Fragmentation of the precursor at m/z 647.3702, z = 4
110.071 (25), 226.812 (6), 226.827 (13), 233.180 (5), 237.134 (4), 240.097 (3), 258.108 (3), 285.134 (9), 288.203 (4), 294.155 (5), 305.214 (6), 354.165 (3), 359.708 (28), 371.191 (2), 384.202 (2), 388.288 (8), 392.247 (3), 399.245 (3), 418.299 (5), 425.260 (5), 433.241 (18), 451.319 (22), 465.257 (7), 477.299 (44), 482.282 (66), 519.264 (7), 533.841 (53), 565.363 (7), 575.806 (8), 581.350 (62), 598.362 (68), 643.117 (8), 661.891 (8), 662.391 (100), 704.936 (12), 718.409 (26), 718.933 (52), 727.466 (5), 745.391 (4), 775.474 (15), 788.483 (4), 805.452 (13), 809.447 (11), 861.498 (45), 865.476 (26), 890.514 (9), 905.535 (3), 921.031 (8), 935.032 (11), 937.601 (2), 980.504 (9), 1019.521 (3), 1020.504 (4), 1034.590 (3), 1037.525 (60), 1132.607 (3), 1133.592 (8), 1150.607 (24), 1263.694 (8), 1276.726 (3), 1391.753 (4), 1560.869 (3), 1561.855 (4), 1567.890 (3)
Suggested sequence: [TMTpro]-SEK[TMTpro]LEQLIGDFHVGHIR - almost certain, 99%
Modifications: a TMTpro tag on the N-terminus and a TMTpro tag on K3
Formula: C104[13C]14H190N28[15N]4O32
Calculated mass: 2585.4575 Da
Precursor mass error: -2.2 ppm
Explained intensity: 84%
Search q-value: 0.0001
Protein: ABC-type nitrate transporter, ATPase component (nrtD, Q6MPL0)
Position in protein: 114-130
Precursor neutral mass: 2585.452 Da
Assignments: 288.203 (y2), 425.260 (y3), 482.282 (y4), 581.350 (y5), 718.409 (y6), 359.708 (y6++), 865.476 (y7), 433.241 (y7++), 980.504 (y8), 1037.525 (y9), 519.264 (y9++), 1150.607 (y10), 575.806 (y10++), 1263.694 (y11), 1391.753 (y12), 392.247 (b1), 477.299 (b3++), 533.841 (b4++), 598.362 (b5++), 662.391 (b6++), 718.933 (b7++), 775.474 (b8++), 861.498 (b10++), 935.032 (b11++), 465.257 (y4-NH3), 1019.521 (y9-H2O), 1020.504 (y9-NH3), 1132.607 (y10-H2O), 1133.592 (y10-NH3), 643.117 (precursor-NH3++++), 237.134 (int HV), 240.097 (int EQ-H2O), 258.108 (int EQ), 285.134 (int FH), 294.155 (int HVG), 371.191 (int LEQ), 384.202 (int FHV), 110.071 (imm. H), 305.214 (cleaved tag)

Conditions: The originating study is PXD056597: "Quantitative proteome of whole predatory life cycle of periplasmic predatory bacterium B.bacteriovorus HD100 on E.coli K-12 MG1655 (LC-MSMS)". Origin (species): Bdellovibrio bacteriovorus HD100. The digestion used trypsin. Data acquired on Orbitrap Fusion Lumos.